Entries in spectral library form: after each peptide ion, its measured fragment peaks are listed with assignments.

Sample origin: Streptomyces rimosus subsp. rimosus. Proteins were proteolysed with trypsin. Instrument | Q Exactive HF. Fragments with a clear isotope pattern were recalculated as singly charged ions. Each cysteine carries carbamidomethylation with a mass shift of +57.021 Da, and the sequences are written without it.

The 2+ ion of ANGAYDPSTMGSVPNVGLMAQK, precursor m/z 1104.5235
(2207.156;120)
(1782.873;22)
(1731.844;83) y17
(1622.843;25)
(1616.817;484) y16
(1599.794;38) y16-NH3
(1519.769;40) y15
(1507.815;133)
(1491.701;27)
(1432.738;73) y14
(1331.684;137) y13
(1295.736;37)
(1233.518;37) b13-H2O
(1200.643;281) y12
(1143.622;56) y11
(1139.649;69)
(1056.590;87) y10
(1026.558;42)
(970.466;27)
(957.521;1000) y9
(955.529;43)
(940.499;74) y9-NH3
(854.476;95)
(811.418;48)
(757.319;38)
(746.426;73) y7
(703.308;24)
(683.356;45)
(660.304;36)
(647.356;199) y6
(642.293;65)
(624.282;24)
(612.316;58) int. PNVGLM
(604.324;75)
(592.238;59) b6
(590.335;29) y5
(575.215;45) b6-NH3
(574.226;40) b6-H2O
(557.200;34)
(543.223;32)
(521.202;23)
(481.276;39) int. PNVGL
(477.255;100) y4
(460.181;27) b5-NH3
(449.216;25)
(432.189;39)
(407.156;56) int. GAYD
(383.156;34)
(346.209;74) y3
(329.194;69)
(314.147;92) b4
(311.172;35) int. VPN
(297.120;85) b4-NH3
(296.137;52) b4-H2O
(286.150;51) a4
(279.098;53) int. YD
(270.182;22) int. VGL
(269.125;105)
(268.129;35)
(258.145;35) y2-NH3
(243.110;163) b3
(225.099;25) b3-H2O
(212.104;25) int. PN
(186.088;43) b2
How sure: 0.98

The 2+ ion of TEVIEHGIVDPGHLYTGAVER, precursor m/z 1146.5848
(2291.168;1000)
(2274.156;30)
(1849.924;65) y17
(1830.934;83)
(1720.877;211) y16
(1702.877;14) y16-H2O
(1660.828;11) b15
(1607.723;17)
(1604.777;21)
(1583.819;200) y15
(1526.791;42) y14
(1497.760;12) b14
(1413.712;108) y13
(1384.693;12) b13
(1314.646;107) y12
(1247.607;12)
(1199.618;839) y11
(1181.605;31) y11-H2O
(1157.585;42)
(1140.567;11)
(1137.570;24) prec-H2O²⁺
(1133.620;78)
(1128.573;16)
(1125.082;11)
(1102.560;13) y10
(1093.553;310) b10
(1075.545;13) b10-H2O
(1045.545;18) y9
(1031.550;17) y19²⁺
(1000.479;10)
(982.496;17)
(982.012;20) y18²⁺
(978.528;60) b9
(918.489;18)
(908.482;35) y8
(879.458;84) b8
(863.467;12)
(851.463;22) a8
(795.399;41) y7
(766.373;99) b7
(764.391;17)
(709.351;76) b6
(681.357;35) a6
(651.312;21)
(632.336;21) y6
(572.293;24) b5
(531.290;16) y5
(522.268;47)
(459.269;21)
(443.250;19) b4
(437.214;13) int. IEHG
(330.166;81) b3
(324.131;10) int. EHG
(308.172;10) int. HGI
(267.109;10) int. EH
(231.098;56) b2
(175.120;43) y1
How sure: 0.99